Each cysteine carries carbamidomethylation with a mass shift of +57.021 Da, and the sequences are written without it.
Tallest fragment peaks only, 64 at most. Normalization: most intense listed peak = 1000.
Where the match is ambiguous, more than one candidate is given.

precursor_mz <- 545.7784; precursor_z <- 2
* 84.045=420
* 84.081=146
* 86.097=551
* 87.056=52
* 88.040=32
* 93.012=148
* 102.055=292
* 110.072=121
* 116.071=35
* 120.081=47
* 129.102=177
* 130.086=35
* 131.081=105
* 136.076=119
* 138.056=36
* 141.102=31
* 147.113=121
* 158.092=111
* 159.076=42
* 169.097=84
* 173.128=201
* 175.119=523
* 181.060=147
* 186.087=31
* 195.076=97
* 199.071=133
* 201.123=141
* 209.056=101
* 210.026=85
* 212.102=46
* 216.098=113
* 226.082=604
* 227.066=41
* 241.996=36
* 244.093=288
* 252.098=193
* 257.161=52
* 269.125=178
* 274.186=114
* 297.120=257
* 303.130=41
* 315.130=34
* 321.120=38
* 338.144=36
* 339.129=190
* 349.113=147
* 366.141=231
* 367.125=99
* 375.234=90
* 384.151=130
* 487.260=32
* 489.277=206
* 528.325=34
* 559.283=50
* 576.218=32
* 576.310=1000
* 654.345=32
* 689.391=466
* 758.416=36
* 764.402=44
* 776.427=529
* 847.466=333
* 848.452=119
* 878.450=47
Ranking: {"ENASLSNTVR": "99%"}
Modified residues: none
Formula: C43H75N15O18
Error: +0.7 ppm
Matched intensity: 68%
Protein: At4g15545-like C-terminal domain-containing protein (LOC100776071, I1MFA1)
Location: 99-108
Order taken from the database: E1-N2
Ions assigned: [(84.045, "Imm-E-H2O"), (86.097, "Imm-L/I"), (87.056, "Imm-N"), (102.055, "a1"), (131.081, "internal AS-CO"), (158.092, "y1-NH3"), (159.076, "internal AS"), (173.128, "internal SL-CO"), (175.119, "y1"), (186.087, "internal NA"), (201.123, "internal SL"), (216.098, "a2"), (226.082, "b2-H2O"), (227.066, "b2-NH3"), (244.093, "b2"), (257.161, "y2-NH3"), (274.186, "y2"), (297.120, "b3-H2O"), (303.130, "internal SNT"), (315.130, "b3"), (375.234, "y3"), (384.151, "b4-H2O"), (489.277, "y4"), (559.283, "y5-NH3"), (576.310, "y5"), (689.391, "y6"), (758.416, "y7-H2O"), (776.427, "y7"), (847.466, "y8")]

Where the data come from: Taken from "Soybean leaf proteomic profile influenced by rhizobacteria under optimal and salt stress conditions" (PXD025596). The sample was taken from Glycine max. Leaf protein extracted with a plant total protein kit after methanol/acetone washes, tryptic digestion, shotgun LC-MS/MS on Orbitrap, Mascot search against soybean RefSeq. Sample details: material: leaf; setting: growth chamber, vermiculite; time: 28 days after planting. Protease for the digest: trypsin. For these measurements the instrument was Q Exactive HF.